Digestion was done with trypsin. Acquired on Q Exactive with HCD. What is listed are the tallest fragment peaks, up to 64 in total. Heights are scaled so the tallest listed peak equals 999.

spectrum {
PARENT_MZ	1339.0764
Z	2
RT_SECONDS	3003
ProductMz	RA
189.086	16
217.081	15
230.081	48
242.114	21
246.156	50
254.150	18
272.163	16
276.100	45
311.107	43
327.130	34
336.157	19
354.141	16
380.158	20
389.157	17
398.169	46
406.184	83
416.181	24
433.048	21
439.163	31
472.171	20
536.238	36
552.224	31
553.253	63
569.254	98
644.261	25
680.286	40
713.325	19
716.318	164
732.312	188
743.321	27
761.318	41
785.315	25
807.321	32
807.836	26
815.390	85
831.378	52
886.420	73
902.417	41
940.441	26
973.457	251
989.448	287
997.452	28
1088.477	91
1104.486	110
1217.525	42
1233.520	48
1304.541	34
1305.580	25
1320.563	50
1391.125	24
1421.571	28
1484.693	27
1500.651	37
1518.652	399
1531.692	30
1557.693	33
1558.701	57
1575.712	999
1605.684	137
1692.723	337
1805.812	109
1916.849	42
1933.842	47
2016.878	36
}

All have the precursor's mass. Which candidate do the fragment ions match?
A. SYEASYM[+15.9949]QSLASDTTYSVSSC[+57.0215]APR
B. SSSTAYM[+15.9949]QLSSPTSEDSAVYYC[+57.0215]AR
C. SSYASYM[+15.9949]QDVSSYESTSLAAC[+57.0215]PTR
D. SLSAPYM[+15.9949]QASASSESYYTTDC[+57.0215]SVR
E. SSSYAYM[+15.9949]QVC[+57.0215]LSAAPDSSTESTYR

Candidate B. Matched b and y ions: 0 for A, 15 for B, 0 for C, 0 for D and 1 for E.

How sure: 99%
Marked peaks:
246.156 y2
406.184 y3
569.254 y4
732.312 y5
831.378 y6
902.417 y7
989.448 y8
1104.486 y9
1233.520 y10
1320.563 y11
1518.652 y13
1605.684 y14
1692.723 y15
1805.812 y16
1933.842 y17
389.157 y3-17
552.224 y4-17
1500.651 y13-18
1916.849 y17-17
416.181 b5-18
680.286 b7-64
189.086 internal ST
217.081 internal SE
276.100 internal M[+15.9949]Q
311.107 internal YM[+15.9949]
336.157 internal TAY
439.163 internal YM[+15.9949]Q